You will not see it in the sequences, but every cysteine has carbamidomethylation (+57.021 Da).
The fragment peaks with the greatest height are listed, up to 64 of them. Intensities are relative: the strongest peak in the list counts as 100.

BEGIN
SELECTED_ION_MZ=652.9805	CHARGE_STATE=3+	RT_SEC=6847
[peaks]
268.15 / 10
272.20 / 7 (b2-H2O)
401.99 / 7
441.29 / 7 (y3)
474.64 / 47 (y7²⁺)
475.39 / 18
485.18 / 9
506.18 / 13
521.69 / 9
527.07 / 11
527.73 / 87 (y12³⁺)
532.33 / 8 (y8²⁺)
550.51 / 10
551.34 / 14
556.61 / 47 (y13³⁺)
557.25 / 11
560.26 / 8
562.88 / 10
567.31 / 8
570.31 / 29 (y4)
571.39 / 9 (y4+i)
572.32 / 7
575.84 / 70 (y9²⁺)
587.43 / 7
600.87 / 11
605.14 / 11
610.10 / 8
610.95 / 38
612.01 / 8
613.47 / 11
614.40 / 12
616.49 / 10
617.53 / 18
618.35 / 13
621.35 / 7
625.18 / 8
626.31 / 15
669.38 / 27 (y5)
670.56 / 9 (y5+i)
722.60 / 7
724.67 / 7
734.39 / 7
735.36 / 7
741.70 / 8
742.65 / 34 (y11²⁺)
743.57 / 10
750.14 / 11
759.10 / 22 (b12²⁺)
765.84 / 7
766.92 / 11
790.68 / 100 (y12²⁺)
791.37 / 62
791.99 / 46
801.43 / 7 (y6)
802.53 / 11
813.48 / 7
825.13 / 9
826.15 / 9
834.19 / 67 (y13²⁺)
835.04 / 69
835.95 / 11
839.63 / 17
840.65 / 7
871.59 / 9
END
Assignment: ECSPWM[+15.9949]SDFK[+4.0251]VEFLR[+6.0201]
Probability correct: 99%
PTMs: oxidation on M6, a SILAC label on K10 and a heavy SILAC label on R15
Theoretical neutral mass: 1955.9155 Da
Precursor error: +2.1 ppm
Explained intensity: 47%
Bond coverage: 10 of 14
Species: Homo sapiens
Measured neutral mass: 1955.920 Da

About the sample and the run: The specimen is from Homo sapiens. Recorded for this sample: strain: RPE-1; material: cell lysate; extract: GFP nanotrap immunoprecipitation; silac channels: GFP (light), GFP-SNX3 (medium), GFP-SNX12 (heavy). The enzyme used for digestion was trypsin. Precursors were fragmented using CID; instrument: LTQ Orbitrap Velos. Expect fragment mass errors of up to 0.5 m/z.